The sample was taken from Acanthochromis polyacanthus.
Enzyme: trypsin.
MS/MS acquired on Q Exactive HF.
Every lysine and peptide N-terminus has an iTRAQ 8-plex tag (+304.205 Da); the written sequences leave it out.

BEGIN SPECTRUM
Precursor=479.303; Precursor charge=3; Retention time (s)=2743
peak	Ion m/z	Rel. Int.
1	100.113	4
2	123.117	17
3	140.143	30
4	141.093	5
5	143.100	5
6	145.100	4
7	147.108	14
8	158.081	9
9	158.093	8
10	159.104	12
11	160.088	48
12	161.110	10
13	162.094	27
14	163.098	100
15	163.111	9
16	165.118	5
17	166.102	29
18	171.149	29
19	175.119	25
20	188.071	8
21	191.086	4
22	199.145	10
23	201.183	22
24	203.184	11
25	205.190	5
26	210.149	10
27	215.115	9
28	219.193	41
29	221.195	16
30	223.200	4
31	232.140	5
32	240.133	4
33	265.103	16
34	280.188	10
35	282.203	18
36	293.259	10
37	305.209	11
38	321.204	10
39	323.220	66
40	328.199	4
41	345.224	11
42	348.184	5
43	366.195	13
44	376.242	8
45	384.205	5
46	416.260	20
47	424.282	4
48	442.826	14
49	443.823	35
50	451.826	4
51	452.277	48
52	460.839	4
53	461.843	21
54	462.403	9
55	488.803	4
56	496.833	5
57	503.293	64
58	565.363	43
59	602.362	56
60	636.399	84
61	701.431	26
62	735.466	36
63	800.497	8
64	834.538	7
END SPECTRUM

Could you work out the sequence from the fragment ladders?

The precursor appears at m/z 479.303 with charge 3+; its neutral mass is 1434.887 Da.

y series read C-terminus first; origin at water plus a proton (19.018):
y1 175.119: +156.101 = R
y2 232.140: +57.021 = G
y3 345.224: +113.084 = L/I
y4 416.260: +71.036 = A
y5 503.293: +87.033 = S
y6 602.362: +99.069 = V
y7 701.431: +99.069 = V
y8 800.497: +99.066 = V
From the end of the y ladder to the whole peptide (MH+): 635.40 = an unresolved gap

The b-ion series, read from the N-terminus, with a start of 1.007 (one proton):
b1 452.277: +451.270 = F with the terminal +304.21
b2 565.363: +113.086 = L/I
b3 636.399: +71.036 = A
b4 735.466: +99.067 = V
b5 834.538: +99.072 = V

The peptide comes out as FLAVVVSALGR, calculated mass 1434.887 Da. Note that the steps do not separate L from I.

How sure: confident
Fragment assignments:
636.399,b(3)
503.293,y(5)
602.362,y(6)
452.277,b(1)
565.363,b(2)
735.466,b(4)
701.431,y(7)
175.119,y(1)
416.260,y(4)
345.224,y(3)
215.115,y(2)-NH3
800.497,y(8)
158.093,y(1)-NH3
834.538,b(5)
232.140,y(2)
424.282,a(1)
328.199,y(3)-NH3